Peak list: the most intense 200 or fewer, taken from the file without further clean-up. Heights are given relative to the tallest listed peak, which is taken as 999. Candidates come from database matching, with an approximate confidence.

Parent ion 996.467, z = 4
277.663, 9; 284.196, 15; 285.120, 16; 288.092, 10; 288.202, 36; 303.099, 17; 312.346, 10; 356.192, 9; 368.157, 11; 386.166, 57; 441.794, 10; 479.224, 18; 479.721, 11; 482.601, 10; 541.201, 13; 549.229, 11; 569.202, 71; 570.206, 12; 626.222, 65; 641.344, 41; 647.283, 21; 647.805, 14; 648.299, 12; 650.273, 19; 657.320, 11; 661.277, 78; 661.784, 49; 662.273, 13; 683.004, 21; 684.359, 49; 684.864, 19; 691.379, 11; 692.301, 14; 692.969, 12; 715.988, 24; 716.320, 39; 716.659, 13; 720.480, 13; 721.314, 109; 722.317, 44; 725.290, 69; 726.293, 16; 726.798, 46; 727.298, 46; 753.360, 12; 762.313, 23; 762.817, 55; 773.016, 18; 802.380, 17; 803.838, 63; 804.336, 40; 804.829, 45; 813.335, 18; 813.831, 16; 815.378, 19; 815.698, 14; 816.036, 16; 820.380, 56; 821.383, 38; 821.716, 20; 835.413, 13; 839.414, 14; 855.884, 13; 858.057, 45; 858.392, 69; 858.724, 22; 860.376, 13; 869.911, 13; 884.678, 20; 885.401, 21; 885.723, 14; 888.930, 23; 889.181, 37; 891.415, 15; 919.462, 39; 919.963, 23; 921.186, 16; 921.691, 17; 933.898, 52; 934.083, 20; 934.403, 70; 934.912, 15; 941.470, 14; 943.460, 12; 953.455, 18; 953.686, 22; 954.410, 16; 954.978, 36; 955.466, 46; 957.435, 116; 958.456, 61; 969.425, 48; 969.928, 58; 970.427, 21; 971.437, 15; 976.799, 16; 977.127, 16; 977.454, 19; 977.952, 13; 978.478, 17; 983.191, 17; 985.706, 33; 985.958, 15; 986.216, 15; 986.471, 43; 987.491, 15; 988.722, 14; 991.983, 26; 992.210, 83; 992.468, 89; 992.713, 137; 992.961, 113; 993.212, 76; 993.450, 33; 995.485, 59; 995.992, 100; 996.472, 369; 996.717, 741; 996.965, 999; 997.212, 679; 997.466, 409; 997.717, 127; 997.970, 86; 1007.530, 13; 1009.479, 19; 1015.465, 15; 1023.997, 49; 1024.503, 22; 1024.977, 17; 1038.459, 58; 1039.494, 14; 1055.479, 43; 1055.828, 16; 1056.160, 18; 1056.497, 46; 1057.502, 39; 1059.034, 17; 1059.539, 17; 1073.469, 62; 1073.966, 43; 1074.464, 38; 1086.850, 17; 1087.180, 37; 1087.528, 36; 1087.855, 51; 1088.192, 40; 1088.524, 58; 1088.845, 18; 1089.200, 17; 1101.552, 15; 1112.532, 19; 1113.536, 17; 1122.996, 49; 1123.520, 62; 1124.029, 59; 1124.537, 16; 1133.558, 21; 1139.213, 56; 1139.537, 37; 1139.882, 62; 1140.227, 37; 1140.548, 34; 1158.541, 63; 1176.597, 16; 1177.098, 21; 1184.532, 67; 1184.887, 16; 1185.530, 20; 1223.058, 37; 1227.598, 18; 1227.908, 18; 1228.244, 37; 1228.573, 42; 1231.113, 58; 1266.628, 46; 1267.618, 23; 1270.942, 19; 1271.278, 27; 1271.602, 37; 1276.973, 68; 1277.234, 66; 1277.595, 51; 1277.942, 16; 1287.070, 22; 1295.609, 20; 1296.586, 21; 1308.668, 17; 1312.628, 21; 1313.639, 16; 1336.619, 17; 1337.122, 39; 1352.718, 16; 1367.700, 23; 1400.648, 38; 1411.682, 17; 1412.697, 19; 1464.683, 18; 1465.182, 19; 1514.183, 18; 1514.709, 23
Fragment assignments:
- 285.120: y2
- 303.099: b2
- 356.192: QQV internal
- 368.157: y3-H2O
- 386.166: y3
- 479.224: y8^2
- 479.721: y8^2+i
- 549.229: y4
- 569.202: b4
- 570.206: b4+i
- 626.222: b5
- 647.805: y11-H2O^2
- 650.273: y5
- 661.277: b11^2
- 661.784: b11^2+i
- 692.301: b18^3
- 715.988: b19^3
- 716.320: b19^3+i
- 716.659: b19^3+2i
- 721.314: y6
- 722.317: y6+i
- 725.290: b6
- 726.293: b6+i
- 726.798: b12^2
- 727.298: b12^2+i
- 762.313: b13^2
- 802.380: y7-H2O
- 803.838: b14-H2O^2
- 804.336: b14-H2O^2+i
- 815.378: b22^3
- 820.380: y7
- 821.383: y7+i
- 858.057: b23^3
- 858.392: b23^3+i
- 858.724: b23^3+2i
- 860.376: b15-H2O^2
- 869.911: y15^2
- 919.462: y16^2
- 919.963: y16^2+i
- 933.898: b16^2
- 934.403: b16^2+i
- 934.912: b16^2+2i
- 954.410: b8
- 954.978: y17^2
- 957.435: y8
- 969.425: b17^2
- 969.928: b17^2+i
- 970.427: b17^2+2i
- 976.799: y26^3
- 977.127: y26^3+i
- 977.454: y26^3+2i
- 991.983: prec-H2O^4
- 992.210: prec-NH3^4
- 992.468: prec-NH3^4+i
- 992.713: prec-NH3^4+2i
- 992.961: prec-NH3^4+3i
- 1009.479: b27^3
- 1056.497: y9
- 1057.502: y9+i
- 1059.034: y19^2
- 1059.539: y19^2+i
- 1073.469: b19^2
- 1073.966: b19^2+i
- 1074.464: b19^2+2i
- 1086.850: y29^3
- 1087.180: y29^3+i
- 1122.996: b20^2
- 1158.541: b21^2
- 1227.598: y33^3
- 1277.595: b23-H2O^2
- 1295.609: y11-NH3
- 1312.628: y11
- 1313.639: y11+i
- 1411.682: y12
- 1412.697: y12+i
- 1464.683: y26^2
- 1465.182: y26^2+i
Best candidate: [+42.0106]-MEEHGVTQTEHMATIEAHAVAQQVQQVHVATYTEH
Probability: 99%
Other candidates: none
Bond coverage: 26 of 34; Taxon: Homo sapiens; Neutral mass: 3981.839 Da; Residues the ladder does not order: M1-E2, E3-H4, T7-Q8, E10-H11, T14-E16, E34-H35

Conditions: The specimen is from Homo sapiens. Sample conditions: strain: LoVo. The method of fragmentation was HCD.